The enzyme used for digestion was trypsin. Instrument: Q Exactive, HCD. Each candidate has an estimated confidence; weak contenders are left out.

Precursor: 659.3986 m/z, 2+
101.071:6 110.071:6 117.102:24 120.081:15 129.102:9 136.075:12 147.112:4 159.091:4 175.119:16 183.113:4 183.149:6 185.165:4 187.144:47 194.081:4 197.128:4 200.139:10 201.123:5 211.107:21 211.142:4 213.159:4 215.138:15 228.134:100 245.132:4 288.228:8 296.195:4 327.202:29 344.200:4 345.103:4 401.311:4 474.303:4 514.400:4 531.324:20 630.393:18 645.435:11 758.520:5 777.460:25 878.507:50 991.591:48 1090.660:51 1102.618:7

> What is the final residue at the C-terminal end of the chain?
It is arginine (R).

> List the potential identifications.
VQVLTFVGSLVR
ID confidence: 99%

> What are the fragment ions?
175.12 -> y1+ | 474.30 -> y4+ | 531.32 -> y5+ | 630.39 -> y6+ | 777.46 -> y7+ | 878.51 -> y8+ | 991.59 -> y9+ | 1090.66 -> y10+ | 228.13 -> b2+ | 327.20 -> b3+ | 211.11 -> b2-NH3+ | 200.14 -> a2+ | 183.11 -> int(SL-H2O) | 185.17 -> int(VL-CO) | 187.14 -> int(LT-CO) | 197.13 -> int(LT-H2O) | 201.12 -> int(SL) | 213.16 -> int(VL) | 215.14 -> int(LT) | 101.07 -> Q immonium | 120.08 -> F immonium

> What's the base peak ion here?
Assignment for m/z 228.134: b2+, i.e. the first 2 residues (VQ), charge 1+.

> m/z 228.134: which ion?
m/z 228.134 is assigned as b2+, that is, the first 2 residues (VQ), charge 1+.